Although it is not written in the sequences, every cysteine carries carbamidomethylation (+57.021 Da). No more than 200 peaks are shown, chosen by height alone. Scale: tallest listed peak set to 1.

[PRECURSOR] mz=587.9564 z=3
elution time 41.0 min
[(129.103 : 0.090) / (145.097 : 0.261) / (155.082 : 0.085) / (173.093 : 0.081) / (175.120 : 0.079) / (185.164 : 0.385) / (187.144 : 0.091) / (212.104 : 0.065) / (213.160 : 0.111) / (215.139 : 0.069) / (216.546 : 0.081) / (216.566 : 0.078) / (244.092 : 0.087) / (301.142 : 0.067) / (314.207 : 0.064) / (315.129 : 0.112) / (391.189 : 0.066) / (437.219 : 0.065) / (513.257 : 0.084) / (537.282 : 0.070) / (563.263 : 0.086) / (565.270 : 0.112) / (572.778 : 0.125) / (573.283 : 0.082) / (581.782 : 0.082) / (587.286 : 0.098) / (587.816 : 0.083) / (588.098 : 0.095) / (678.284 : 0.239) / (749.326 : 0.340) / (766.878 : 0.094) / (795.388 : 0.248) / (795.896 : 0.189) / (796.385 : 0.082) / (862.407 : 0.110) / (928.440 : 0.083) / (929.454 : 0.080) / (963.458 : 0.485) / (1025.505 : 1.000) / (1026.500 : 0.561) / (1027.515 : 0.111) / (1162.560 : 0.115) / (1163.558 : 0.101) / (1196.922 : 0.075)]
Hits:
1. ATGADAIHPGYGFLSER: probable
Mods: none; Formula: C78H116N22O25; Calculated monoisotopic mass: 1760.8482 Da; Cleavages seen: 7 of 16; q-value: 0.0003; Observed mass: 1760.847 Da; Order taken from the database: A1-T2, A4-I7, G10-L14, S15-E16
Annotated peaks:
- 145.10: a2
- 155.08: b2-H2O
- 173.09: b2
- 175.12: y1
- 212.10: b3-H2O
- 244.09: internal GAD
- 315.13: internal GADA
- 391.19: y3
- 437.22: b10-H2O²⁺
- 513.26: y9²⁺
- 572.78: y10-H2O²⁺
- 573.28: y10-H2O²⁺ iso1
- 581.78: y10²⁺
- 766.88: y14²⁺
- 795.39: y15²⁺
- 795.90: y15²⁺ iso1
- 928.44: y8
- 1025.51: y9
- 1026.50: y9 iso1
- 1162.56: y10
- 1163.56: y10 iso1

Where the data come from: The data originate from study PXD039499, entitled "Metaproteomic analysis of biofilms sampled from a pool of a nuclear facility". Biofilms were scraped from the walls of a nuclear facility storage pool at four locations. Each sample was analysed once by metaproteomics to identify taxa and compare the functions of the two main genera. Recorded for this sample: organism: biofilm bacterial community (Sphingomonas, Caulobacter, Acidovorax); material: biofilm scraped from pool wall; setting: storage pool for radioactive materials in a nuclear facility. Cleaved with trypsin. Acquired on Q Exactive HF.